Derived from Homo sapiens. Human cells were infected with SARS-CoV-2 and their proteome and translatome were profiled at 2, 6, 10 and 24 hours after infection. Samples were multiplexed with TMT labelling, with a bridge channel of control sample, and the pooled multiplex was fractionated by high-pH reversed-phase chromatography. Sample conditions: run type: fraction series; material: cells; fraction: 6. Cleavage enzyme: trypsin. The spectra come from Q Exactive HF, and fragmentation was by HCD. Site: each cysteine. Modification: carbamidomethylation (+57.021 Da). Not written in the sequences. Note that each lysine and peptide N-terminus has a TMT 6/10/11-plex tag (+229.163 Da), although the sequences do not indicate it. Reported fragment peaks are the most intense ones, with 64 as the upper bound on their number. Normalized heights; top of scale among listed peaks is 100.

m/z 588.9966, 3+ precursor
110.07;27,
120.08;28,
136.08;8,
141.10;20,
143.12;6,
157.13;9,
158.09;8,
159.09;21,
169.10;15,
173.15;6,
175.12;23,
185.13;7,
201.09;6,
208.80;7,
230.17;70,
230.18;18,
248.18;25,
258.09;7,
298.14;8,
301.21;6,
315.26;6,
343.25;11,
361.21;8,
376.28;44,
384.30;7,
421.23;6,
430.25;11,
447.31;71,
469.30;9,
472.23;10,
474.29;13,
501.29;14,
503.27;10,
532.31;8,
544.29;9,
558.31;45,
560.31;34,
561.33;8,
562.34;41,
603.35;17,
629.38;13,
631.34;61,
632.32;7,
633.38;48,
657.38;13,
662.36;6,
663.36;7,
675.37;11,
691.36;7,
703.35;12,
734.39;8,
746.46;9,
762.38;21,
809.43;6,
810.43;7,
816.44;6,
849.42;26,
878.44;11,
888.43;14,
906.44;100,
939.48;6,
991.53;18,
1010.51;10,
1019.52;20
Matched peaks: [(376.28, "y1 +K"), (447.31, "y2 +A"), (562.34, "y3 +D"), (633.38, "y4 +A"), (746.46, "y5 +I"), (343.25, "b1 +I"), (560.31, "b3 +GC"), (631.34, "b4 +A"), (762.38, "b5 +M"), (849.42, "b6 +S"), (906.44, "b7 +G"), (1019.52, "b8 +L"), (703.35, "y12-NH3^2+"), (888.43, "b7-H2O"), (315.26, "a1"), (532.31, "a3"), (603.35, "a4"), (734.39, "a5"), (878.44, "a7"), (991.53, "a8"), (157.13, "internal IA-CO"), (185.13, "internal IA"), (230.17, "whole tag")]
Top hit: IGCAMSGLIADAK
Match confidence: near certain
PTMs: only the fixed ones
Elemental formula: C70[13C]8H135N17[15N]2O22S2
Calculated monoisotopic mass: 1763.9680 Da
Explained intensity: 58%
Cleavages seen: 11 of 12
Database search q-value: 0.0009
From protein: Proteasome subunit alpha type-5 (PSMA5, P28066)
Residues: 74-86
Taxon: Homo sapiens
Peptide ends: one end was not made by the enzyme
Stretches of unproven order: G2-C3